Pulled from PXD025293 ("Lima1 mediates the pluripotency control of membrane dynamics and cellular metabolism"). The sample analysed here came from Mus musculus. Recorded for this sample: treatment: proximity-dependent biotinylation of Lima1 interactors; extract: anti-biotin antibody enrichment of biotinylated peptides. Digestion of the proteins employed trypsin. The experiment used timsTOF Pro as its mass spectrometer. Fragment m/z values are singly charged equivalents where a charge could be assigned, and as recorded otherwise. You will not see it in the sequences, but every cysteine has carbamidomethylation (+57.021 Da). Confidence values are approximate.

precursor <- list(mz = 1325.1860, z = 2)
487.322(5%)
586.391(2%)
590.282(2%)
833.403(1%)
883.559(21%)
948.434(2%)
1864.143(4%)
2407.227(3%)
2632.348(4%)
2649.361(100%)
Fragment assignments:
487.322,y_4
586.391,y_5
590.282,b_5
833.403,b_8
883.559,y_8
948.434,b_9
2407.227,y_22
2649.361,precursor
Proposed peptide: LESLM(+15.99)GSVDLFSEDNIPSLVNILK (prob. 90%)
Mods: oxidation on M5
Elemental formula: C117H193N27O40S
Monoisotopic mass: 2648.3619 Da
Precursor mass error: -1.7 ppm
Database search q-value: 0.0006
Species: Mus musculus
Neutral mass: 2648.357 Da